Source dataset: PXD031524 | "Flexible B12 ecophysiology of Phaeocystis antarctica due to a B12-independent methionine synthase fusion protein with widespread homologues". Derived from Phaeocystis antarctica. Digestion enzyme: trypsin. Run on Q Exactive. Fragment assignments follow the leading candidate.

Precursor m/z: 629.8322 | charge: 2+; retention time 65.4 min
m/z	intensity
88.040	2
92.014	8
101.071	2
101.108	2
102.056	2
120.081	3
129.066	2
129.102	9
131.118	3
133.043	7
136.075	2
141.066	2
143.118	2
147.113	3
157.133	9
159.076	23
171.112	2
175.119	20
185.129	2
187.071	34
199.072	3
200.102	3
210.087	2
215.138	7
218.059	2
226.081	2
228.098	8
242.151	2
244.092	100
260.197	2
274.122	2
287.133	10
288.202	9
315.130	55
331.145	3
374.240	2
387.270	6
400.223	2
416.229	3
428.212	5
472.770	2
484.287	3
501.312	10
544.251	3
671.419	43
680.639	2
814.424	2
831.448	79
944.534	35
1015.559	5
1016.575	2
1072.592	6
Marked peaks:
y1 +R	175.119
y2 +L	288.202
y3 +V	387.270
y4 +N	501.312
y6 +GL	671.419
y7 +C[Carbamidomethyl]	831.448
y7^2+	416.229
y8 +I	944.534
y8^2+	472.770
y10 +GA	1072.592
b2 +DA	187.071
b3 +G	244.092
b4 +A	315.130
b5 +I	428.212
y4-NH3	484.287
y7-NH3	814.424
b3-H2O	226.081
a1	88.040
a2	159.076
a4	287.133
internal AG-CO	101.071
internal AG	129.066
internal GL-CO	143.118
internal AI-CO	157.133
internal GL	171.112
internal AI	185.129
internal AGA	200.102
internal C[Carbamidomethyl]G	218.059
internal GAI	242.151
internal IC[Carbamidomethyl]	274.122
internal IC[Carbamidomethyl]G	331.145
imm(C(cam))	133.043
Peptide candidates:
1) DAGAIC[Carbamidomethyl]GLNVLR (99%)
Mass error: -0.1 ppm; Bond coverage: 9 of 11; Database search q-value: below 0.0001; Source protein: Heat shock protein 70 (PANT1444_LOCUS8552, A0A7S0HJD5); Observed mass: 1257.650 Da